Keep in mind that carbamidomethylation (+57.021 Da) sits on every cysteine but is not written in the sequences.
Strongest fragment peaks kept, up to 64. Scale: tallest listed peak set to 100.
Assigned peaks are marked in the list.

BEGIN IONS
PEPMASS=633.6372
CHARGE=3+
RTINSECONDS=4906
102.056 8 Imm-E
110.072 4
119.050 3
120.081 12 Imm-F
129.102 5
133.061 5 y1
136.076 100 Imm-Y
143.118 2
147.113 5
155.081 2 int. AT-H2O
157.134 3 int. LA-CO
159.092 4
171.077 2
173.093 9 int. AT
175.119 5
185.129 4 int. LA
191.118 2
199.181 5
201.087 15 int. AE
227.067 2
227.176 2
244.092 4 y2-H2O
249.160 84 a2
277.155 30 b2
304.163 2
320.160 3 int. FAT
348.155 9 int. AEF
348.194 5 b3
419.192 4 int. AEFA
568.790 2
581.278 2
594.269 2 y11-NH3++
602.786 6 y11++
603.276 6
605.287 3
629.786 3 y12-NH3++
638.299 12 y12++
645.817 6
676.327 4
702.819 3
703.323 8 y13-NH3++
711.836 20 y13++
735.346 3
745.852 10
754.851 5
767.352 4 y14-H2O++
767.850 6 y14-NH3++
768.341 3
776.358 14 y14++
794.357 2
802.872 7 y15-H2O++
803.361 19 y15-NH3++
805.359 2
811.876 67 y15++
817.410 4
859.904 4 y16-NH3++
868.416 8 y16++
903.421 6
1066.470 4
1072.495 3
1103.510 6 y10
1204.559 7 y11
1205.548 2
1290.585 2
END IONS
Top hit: YLAEFATGNDRKEAAEN
Est. probability: 0.99
Molecular formula: C81H123N23O30; Matched intensity: 81%; Bond coverage: 8 of 16; Measured neutral mass: 1897.890 Da; Order taken from the database: G8-E16

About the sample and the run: The sample originates from Homo sapiens. Conditions of this sample: material: colorectal tissue, microdissected cells (FFPE); clinical group: adenoma. Fragmented by HCD.